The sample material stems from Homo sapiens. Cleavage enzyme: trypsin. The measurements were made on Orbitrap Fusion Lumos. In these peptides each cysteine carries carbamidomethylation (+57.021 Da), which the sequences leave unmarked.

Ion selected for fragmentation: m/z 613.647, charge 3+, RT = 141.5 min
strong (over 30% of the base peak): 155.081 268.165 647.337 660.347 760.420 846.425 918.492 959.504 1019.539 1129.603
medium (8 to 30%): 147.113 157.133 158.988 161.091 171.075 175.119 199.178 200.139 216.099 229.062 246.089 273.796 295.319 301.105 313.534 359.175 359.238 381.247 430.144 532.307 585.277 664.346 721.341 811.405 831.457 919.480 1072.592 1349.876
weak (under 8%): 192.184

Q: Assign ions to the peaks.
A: y1 +K = 147.113, y5 = 532.307, y6 +D = 647.337, y7 +L = 760.420, y8 +A = 831.457, y9 +S = 918.492, y10 +T = 1019.539, b2 +MN = 246.089, b3 +L = 359.175, b6 +FQS = 721.341, y2-H2O = 200.139, b2-NH3 = 229.062

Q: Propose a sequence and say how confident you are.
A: MNLFQSVTSALDNSLAK
Reliability: 99%
Other possibilities: none close

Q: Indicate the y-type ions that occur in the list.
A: y1, y5, y6, y7, y8, y9 and y10.

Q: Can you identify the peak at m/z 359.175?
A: The signal at m/z 359.175 corresponds to b3, namely the first 3 residues (MNL), charge 1+.

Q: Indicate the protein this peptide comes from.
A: 2-oxoisovalerate dehydrogenase subunit beta, mitochondrial (BCKDHB, P21953), residues 71 to 87.